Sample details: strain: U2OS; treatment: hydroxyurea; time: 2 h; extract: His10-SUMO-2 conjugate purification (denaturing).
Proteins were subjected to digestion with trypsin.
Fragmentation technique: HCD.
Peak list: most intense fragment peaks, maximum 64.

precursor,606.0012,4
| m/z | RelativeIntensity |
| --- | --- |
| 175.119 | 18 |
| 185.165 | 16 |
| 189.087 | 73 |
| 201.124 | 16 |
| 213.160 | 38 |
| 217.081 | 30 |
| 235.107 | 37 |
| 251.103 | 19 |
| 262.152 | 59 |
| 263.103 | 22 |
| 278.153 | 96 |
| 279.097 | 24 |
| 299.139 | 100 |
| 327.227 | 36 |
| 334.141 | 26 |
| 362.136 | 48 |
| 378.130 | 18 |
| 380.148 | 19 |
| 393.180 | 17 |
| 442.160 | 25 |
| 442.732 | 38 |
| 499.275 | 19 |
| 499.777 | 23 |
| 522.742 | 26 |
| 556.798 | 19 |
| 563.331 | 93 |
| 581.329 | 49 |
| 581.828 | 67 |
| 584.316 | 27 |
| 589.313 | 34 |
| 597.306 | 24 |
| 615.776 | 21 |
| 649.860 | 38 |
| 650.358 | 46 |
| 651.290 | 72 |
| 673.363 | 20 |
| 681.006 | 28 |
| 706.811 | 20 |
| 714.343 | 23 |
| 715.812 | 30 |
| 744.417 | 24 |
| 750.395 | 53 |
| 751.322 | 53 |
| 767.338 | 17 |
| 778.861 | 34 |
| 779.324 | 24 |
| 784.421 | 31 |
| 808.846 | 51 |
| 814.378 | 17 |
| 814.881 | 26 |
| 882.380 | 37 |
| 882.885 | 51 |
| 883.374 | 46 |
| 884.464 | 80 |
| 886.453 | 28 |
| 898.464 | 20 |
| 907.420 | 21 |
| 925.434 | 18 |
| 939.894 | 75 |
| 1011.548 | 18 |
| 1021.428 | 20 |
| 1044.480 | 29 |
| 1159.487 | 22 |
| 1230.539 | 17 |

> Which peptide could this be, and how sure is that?
DTYYDFDAEAADHKQEEDMK
Confidence: 99%
Close rivals: none found

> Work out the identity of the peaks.
- a_2, 189.087
- b_2, 217.081
- y_2, 278.153
- int FDA, 334.141
- b_3-18, 362.136
- int DFD, 378.130
- b_3, 380.148
- y_3, 393.180
- int YYD, 442.160
- y_8^2+, 522.742
- y_10^2+, 615.776
- y_11^2+, 651.290
- y_12-18^2+, 706.811
- y_12^2+, 715.812
- y_13^2+, 751.322
- y_6, 779.324
- y_14^2+, 808.846
- y_15^2+, 882.380
- y_15^2+ iso1, 882.885
- y_7, 907.420
- y_16^2+, 939.894
- y_17^2+, 1021.428
- y_8, 1044.480
- y_9, 1159.487
- y_10, 1230.539

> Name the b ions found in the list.
b2 and b3.